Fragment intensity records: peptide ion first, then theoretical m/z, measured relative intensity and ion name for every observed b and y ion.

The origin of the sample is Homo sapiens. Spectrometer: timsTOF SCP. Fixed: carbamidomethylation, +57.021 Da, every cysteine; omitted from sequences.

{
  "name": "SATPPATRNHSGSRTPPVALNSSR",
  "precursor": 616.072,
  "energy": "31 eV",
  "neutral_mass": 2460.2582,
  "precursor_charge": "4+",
  "x": [260.124,454.230,463.226,521.288,525.267,576.310,647.347,671.365,843.468],
  "rel": [78,64,71,71,31,93,12,40,100],
  "annotation": ["b(3)+","b(5)+","y(4)+","y(10)++","b(6)+","y(5)+","y(6)+","y(13)++","y(8)+"]
}

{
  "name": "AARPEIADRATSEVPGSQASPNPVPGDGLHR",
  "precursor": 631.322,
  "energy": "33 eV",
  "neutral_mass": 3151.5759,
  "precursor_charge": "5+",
  "x": [299.183,312.178,376.196,474.257,482.283,525.278,531.278,576.810,620.326,638.362,654.332,684.847,734.381,751.385,811.418,824.426,843.421,854.934,918.964,947.506,954.482,980.527,997.998,1158.601],
  "rel": [80,26,16,51,84,13,56,14,22,22,32,74,65,53,34,100,68,25,15,31,35,24,52,15],
  "annotation": ["b(3)+","y(2)+","y(7)++","y(9)++","y(4)+","b(5)+","y(10)++","b(11)++","b(12)++","b(6)+","y(6)+","b(13)++","b(14)++","y(7)+","b(16)++","b(8)+","y(17)++","b(17)++","b(18)++","y(9)+","b(19)++","b(9)+","b(20)++","y(11)+"]
}

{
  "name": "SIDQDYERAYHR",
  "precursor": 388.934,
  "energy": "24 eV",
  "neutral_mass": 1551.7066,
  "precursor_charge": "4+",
  "x": [312.178,475.241,497.746,546.278,555.260,619.289,1007.443],
  "rel": [56,95,60,70,100,30,34],
  "annotation": ["y(2)+","y(3)+","y(7)++","y(4)+","y(8)++","y(9)++","b(8)+"]
}

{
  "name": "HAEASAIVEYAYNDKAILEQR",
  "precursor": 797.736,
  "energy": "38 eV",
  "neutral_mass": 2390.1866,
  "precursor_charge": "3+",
  "x": [209.103,303.178,338.146,390.206,409.183,432.220,454.727,496.215,543.799,545.304,567.252,571.777,625.330,658.388,660.849,680.336,729.425,742.381,779.405,857.520,908.447,972.547,1086.590,1092.053,1249.654],
  "rel": [53,99,66,100,28,58,55,63,78,25,66,11,60,76,59,70,66,54,76,47,53,30,30,66,47],
  "annotation": ["b(2)+","y(2)+","b(3)+","b(8)++","b(4)+","y(3)+","b(9)++","b(5)+","y(9)++","y(4)+","b(6)+","b(11)++","y(10)++","y(5)+","y(11)++","b(7)+","y(6)+","y(12)++","b(8)+","y(7)+","b(9)+","y(8)+","y(9)+","y(19)++","y(10)+"]
}

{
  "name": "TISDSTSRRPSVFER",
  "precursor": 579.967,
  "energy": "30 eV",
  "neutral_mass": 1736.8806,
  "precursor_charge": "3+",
  "x": [226.119,302.171,417.198,451.230,502.760,504.230,567.312,637.330,661.352,717.870,718.866,734.383,762.382,782.392,818.924,848.411,890.484],
  "rel": [45,28,36,30,32,57,34,26,100,18,34,24,66,26,15,32,26],
  "annotation": ["y(3)++","b(3)+","b(4)+","y(3)+","b(9)++","b(5)+","y(9)++","y(5)+","y(11)++","b(13)++","y(12)++","y(6)+","y(13)++","b(14)++","y(14)++","b(8)+","y(7)+"]
}